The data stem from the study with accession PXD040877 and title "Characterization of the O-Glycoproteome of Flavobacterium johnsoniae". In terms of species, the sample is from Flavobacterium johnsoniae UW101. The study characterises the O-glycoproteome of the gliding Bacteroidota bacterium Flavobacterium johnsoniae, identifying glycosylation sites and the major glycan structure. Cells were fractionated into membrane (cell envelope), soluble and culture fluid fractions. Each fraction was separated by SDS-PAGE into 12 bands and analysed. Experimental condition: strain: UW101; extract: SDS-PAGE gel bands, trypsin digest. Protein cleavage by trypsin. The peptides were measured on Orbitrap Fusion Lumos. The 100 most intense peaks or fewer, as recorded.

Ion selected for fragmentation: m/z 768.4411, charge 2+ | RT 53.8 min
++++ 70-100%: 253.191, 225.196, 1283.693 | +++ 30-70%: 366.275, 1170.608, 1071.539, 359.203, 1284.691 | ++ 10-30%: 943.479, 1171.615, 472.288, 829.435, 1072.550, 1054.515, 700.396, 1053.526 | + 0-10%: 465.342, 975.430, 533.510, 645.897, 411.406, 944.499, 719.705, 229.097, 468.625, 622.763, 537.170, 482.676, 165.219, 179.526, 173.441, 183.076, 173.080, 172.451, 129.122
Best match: [Delta:H(2)C(2)]-IILVQNEVELPSR (probable)
Modifications: an acetaldehyde adduct on the N-terminus
Intensity explained: 81%
Bond coverage: 8 of 12
Neutral mass: 1534.868 Da
Order taken from the database: I1-I2, V8-E9, P11-R13
Identified fragments:
| m/z | ion |
|---|---|
| 253.191 | b2+ |
| 225.196 | a2+ |
| 1283.693 | y11+ |
| 366.275 | b3+ |
| 1170.608 | y10+ |
| 1071.539 | y9+ |
| 359.203 | y3+ |
| 1284.691 | y11+ M+1 |
| 943.479 | y8+ |
| 1171.615 | y10+ M+1 |
| 472.288 | y4+ |
| 829.435 | y7+ |
| 1072.550 | y9+ M+1 |
| 1054.515 | y9-NH3+ |
| 700.396 | y6+ |
| 1053.526 | y9-H2O+ |
| 465.342 | b4+ |